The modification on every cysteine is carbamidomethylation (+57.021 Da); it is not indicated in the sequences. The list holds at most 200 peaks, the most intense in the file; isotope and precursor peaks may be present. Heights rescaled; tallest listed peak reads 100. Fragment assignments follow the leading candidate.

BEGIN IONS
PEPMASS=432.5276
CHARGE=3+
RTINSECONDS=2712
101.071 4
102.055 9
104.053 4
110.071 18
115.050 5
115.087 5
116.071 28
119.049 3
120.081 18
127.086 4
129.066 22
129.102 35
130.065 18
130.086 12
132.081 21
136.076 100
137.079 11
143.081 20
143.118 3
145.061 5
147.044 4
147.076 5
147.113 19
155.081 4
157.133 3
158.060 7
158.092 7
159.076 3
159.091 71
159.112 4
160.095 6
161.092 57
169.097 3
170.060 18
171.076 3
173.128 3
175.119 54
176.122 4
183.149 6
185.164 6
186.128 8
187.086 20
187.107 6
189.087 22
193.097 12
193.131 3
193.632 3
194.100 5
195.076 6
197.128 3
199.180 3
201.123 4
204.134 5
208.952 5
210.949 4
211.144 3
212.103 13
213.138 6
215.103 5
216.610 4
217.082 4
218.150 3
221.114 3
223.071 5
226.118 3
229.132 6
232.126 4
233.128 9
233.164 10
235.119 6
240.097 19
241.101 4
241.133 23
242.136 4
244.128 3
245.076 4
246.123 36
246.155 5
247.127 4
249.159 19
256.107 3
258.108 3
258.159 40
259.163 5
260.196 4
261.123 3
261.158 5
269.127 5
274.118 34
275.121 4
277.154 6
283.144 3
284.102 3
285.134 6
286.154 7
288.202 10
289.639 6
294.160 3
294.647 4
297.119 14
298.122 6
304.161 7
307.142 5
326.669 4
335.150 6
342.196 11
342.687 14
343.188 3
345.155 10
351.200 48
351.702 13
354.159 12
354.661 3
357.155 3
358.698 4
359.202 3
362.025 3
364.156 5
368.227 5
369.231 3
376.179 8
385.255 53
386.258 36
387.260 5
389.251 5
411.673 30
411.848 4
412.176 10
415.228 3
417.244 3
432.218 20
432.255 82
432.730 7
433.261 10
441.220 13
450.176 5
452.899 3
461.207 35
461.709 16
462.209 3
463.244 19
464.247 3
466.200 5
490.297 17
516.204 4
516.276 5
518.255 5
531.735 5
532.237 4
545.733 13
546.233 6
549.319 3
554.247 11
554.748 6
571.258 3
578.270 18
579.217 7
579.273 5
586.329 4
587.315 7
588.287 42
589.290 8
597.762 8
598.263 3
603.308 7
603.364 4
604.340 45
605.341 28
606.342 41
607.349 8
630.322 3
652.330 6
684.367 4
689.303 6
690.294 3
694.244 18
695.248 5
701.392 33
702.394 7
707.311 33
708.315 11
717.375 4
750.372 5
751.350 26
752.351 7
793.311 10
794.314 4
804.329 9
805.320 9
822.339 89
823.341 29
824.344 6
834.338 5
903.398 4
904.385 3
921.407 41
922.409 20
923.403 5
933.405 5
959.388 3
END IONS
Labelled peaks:
ion	m/z
y1+	147.113
y2+	307.142
y3+	463.244
y3++	232.126
y4+	578.270
y4++	289.639
y5+	707.311
y5++	354.159
y6+	822.339
y6++	411.673
y7+	921.407
y7++	461.207
y8++	554.247
y9++	597.762
b2+	189.087
y1-H2O+	129.102
y1-NH3+	130.086
y5-H2O+	689.303
y5-H2O++	345.155
y6-H2O+	804.329
y6-NH3+	805.320
y7-H2O+	903.398
y7-NH3+	904.385
y8-NH3++	545.733
b2-H2O+	171.076
b3-H2O+	357.155
a2+	161.092
int(DEDR)	516.204
imm E	102.055
imm W	159.091
imm W isotope	160.095
y5++ isotope	354.661
y6++ isotope	412.176
y7++ isotope	461.709
y7++ 2nd isotope	462.209
y3+ isotope	464.247
y8-NH3++ isotope	546.233
y8++ isotope	554.748
y4+ isotope	579.273
y9++ isotope	598.263
y5+ isotope	708.315
y6+ isotope	823.341
y6+ 2nd isotope	824.344
y7+ isotope	922.409
Sequences that fit:
1) TSWVDEDRCK | confident, 99%
Modified residues: only the fixed ones
Order not fixed by the main ion series: none

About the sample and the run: Recorded for this sample: organism: microbial mat metagenome (Epsilon- and Gammaproteobacteria); material: filamentous microbial biofilm; setting: shallow-water marine gas vent, about 3 m depth; extract: total protein, Laemmli buffer and urea, in-gel trypsin digest; method: label-free nanoLC-MS/MS, C18, Q Exactive HF, data-dependent acquisition. The protease here was trypsin.